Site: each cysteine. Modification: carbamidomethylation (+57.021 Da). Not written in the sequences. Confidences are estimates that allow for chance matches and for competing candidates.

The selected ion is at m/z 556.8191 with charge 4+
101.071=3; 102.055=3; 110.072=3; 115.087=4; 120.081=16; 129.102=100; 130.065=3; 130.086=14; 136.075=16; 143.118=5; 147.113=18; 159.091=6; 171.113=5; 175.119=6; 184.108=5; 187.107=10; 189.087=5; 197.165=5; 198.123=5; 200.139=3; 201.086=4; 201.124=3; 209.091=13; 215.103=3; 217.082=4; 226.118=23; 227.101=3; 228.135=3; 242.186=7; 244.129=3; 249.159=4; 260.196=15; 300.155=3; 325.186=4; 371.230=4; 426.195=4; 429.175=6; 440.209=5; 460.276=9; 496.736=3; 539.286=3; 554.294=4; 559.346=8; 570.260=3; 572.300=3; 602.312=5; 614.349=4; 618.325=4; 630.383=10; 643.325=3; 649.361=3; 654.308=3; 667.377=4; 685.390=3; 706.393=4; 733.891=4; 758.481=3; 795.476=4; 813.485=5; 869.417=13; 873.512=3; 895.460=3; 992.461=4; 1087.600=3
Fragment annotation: 101.071 is immonium Q | 102.055 is immonium E | 129.102 is y1-H2O | 130.086 is y1-NH3 | 147.113 is y1 | 242.186 is b2 | 260.196 is y2 | 300.155 is internal VAE | 325.186 is internal PQV | 371.230 is y3-H2O | 460.276 is y4 | 539.286 is internal PQVDV | 559.346 is y5 | 614.349 is b5 | 630.383 is y6 | 649.361 is y12-NH3²⁺ | 654.308 is internal PQVDVD | 667.377 is b12-H2O²⁺ | 706.393 is y13²⁺ | 733.891 is b13²⁺ | 758.481 is y7 | 795.476 is b7-H2O | 813.485 is b7 | 873.512 is y8 | 1087.600 is y10
Likeliest peptide: KLKEDKAPQVDVDKAVAELK
Reliability: 99%
Also possible: none
Modified residues: none | Precursor mass error: -0.1 ppm | Share of listed intensity explained: 52% | Bond coverage: 11 of 19 | Protein: Glycine--tRNA ligase (GARS1, P41250) | Residues: 80-99 | Order not shown by the fragments: K1-L2, K3-D5, K6-A7, P8-V10, D11-V12, A17-E18

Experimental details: This one is from Homo sapiens. Sample conditions: material: primary fibroblasts; treatment: interleukin 1-beta; extract: cytoplasmic fraction; method: Q Exactive, data-dependent, label-free. Peptides were produced with trypsin as the protease. Spectra were acquired by HCD fragmentation.